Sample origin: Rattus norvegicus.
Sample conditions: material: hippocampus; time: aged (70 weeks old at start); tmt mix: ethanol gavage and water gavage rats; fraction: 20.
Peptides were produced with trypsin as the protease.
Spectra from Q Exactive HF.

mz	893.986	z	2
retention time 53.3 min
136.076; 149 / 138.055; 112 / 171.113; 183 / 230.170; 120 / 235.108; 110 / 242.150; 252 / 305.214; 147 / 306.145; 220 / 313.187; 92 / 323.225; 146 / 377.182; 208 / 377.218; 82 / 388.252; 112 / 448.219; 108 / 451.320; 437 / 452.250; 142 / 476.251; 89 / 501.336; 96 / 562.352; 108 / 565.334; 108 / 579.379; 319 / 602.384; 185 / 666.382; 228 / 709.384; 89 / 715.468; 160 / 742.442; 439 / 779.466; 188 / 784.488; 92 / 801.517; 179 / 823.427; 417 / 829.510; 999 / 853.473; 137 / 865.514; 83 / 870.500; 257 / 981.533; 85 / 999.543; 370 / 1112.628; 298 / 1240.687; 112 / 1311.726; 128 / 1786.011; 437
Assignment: VAAYAAQLEQYQK[+304.2071]
P(correct): 98%
PTMs: a TMTpro tag on K13; Elemental formula: C75[13C]7H128N18[15N]2O24; Monoisotopic mass: 1785.9586 Da; Source protein: Beta-soluble NSF attachment protein (Napb, P85969); Protein positions: 167-179; Order not shown by the fragments: V1-A2, Y4-A5
Assignments: y3 742.442, y1 451.320, y5 999.543, y2 579.379, y6 1112.628, y4 870.500, b3 242.150, internal AAY 306.145, internal AAYA 377.182, b2 171.113, imm(Y) 136.076, whole tag 305.214, y4-NH3 853.473, y8 1311.726, y7 1240.687, internal AY 235.108, y2-NH3 562.352, internal AQL 313.187, b5 476.251, y5-H2O 981.533